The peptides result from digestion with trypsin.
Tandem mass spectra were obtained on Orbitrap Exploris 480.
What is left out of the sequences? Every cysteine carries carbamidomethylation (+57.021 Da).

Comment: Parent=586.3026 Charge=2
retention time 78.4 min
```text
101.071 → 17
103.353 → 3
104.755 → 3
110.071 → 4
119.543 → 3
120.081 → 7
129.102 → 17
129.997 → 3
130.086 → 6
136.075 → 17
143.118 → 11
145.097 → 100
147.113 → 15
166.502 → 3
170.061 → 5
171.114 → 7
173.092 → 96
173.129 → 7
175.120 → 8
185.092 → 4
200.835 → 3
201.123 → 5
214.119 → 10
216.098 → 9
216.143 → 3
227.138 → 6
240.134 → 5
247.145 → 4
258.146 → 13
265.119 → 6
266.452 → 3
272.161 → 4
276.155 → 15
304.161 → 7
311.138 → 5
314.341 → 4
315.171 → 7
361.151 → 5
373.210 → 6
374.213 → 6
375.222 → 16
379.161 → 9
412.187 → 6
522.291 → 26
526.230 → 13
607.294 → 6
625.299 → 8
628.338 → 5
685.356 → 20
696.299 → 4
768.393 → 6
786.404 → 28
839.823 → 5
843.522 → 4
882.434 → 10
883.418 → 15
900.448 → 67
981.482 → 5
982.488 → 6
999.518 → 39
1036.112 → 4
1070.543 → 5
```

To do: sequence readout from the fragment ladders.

The neutral mass calculated from the precursor m/z 586.3026 and charge 2+ is 1170.591 Da.

y ions: C-terminus first, starting mass water plus a proton (19.018):
y1 147.113: +128.095 = K
y2 276.155: +129.042 = E
y3 375.222: +99.067 = V
y4 522.291: +147.069 = F
y5 685.356: +163.065 = Y
y6 786.404: +101.048 = T
y7 900.448: +114.044 = N
y8 999.518: +99.070 = V
y9 1070.543: +71.025 = A
Step from the last y ion to MH+: 101.05 = T

The b ions, taken from the N-terminus, build up from a proton (1.007):
b2 173.092: +172.085 = a gap (could be A + T, in either order)
b3 272.161: +99.069 = V

The sequence assigned to this spectrum is TAVNTYFVEK, and its computed mass is 1170.592 Da.

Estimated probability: 99%
Explained peaks: 147.113 is y1 +K | 276.155 is y2 +E | 375.222 is y3 +V | 522.291 is y4 +F | 685.356 is y5 +Y | 786.404 is y6 +T | 900.448 is y7 +N | 999.518 is y8 +V | 1070.543 is y9 +A | 173.092 is b2 +TA | 272.161 is b3 +V | 129.102 is y1-H2O | 130.086 is y1-NH3 | 258.146 is y2-H2O | 768.393 is y6-H2O | 882.434 is y7-H2O | 883.418 is y7-NH3 | 982.488 is y8-NH3 | 145.097 is a2 | 143.118 is internal-AV-CO | 171.114 is internal-AV | 214.119 is internal-VN | 216.098 is internal-NT | 247.145 is internal-FV | 265.119 is internal-TY | 311.138 is internal-YF | 361.151 is internal-NTY-H2O | 379.161 is internal-NTY | 412.187 is internal-TYF | 526.230 is internal-NTYF | 120.081 is F immonium | 136.075 is Y immonium